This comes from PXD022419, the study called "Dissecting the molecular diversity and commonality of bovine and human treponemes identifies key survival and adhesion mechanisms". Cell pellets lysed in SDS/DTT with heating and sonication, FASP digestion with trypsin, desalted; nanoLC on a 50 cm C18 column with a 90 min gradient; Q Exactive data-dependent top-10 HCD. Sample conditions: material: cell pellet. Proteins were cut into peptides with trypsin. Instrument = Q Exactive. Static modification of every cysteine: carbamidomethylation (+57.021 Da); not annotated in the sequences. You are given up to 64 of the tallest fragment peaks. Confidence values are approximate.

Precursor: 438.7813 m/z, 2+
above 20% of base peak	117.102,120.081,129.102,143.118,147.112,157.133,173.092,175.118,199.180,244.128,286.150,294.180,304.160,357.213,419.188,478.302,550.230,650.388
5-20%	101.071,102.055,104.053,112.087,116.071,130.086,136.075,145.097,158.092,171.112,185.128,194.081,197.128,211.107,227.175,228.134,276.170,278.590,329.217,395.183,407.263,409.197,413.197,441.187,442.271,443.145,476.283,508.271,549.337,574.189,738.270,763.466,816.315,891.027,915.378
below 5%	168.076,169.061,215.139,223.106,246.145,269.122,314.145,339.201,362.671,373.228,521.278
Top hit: LLTAALFK
Confidence: high, 99%
Competing matches: none found
Error: +0.0 ppm; Cleavages seen: 7 of 7; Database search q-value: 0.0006; Neutral mass: 875.548 Da; Residues whose order the peaks leave open: none
Fragment matches:
- F immonium, 120.081
- y1-H2O, 129.102
- y1-NH3, 130.086
- y1, 147.112
- a2, 199.180
- b2, 227.175
- internal TAA, 244.128
- y2-H2O, 276.170
- y2, 294.180
- internal LTAA, 357.213
- y7-H2O 2+, 373.228
- y3, 407.263
- y4, 478.302
- y5, 549.337
- y6, 650.388
- y7, 763.466